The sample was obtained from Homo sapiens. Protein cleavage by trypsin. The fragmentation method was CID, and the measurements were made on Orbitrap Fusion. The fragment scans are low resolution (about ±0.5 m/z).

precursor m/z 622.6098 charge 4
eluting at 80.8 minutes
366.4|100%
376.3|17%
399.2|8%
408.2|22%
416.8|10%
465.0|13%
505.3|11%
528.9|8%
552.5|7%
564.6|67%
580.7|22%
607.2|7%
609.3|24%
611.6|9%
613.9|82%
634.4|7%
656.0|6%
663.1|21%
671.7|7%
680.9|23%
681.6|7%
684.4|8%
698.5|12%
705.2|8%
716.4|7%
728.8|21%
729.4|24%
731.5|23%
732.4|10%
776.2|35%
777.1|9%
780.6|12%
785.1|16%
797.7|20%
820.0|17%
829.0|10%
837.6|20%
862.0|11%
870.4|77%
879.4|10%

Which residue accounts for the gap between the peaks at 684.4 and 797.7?
Taking the difference yields 113.3, in agreement with leucine or isoleucine (L/I), residue mass 113.1.

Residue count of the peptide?
A total of 18 residues.

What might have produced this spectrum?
{"[TMT6plex]-EVLLLMQALNTLSTPEEK[TMT6plex]": "firm"}

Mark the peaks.
y(4)^2	366.4
b(14)-H2O^2	870.4
b(8)^2	564.6
b(12)-H2O^2	776.2
y(4)	731.5
y(10)^2	680.9
b(11)^2	728.8
b(5)	797.7
y(1)	376.3
b(12)^2	785.1
y(12)^2	780.6
y(2)	505.3
y(5)^2	416.8
b(14)^2	879.4
y(4) iso1	732.4
b(4)	684.4
y(3)	634.4
y(11)^2	716.4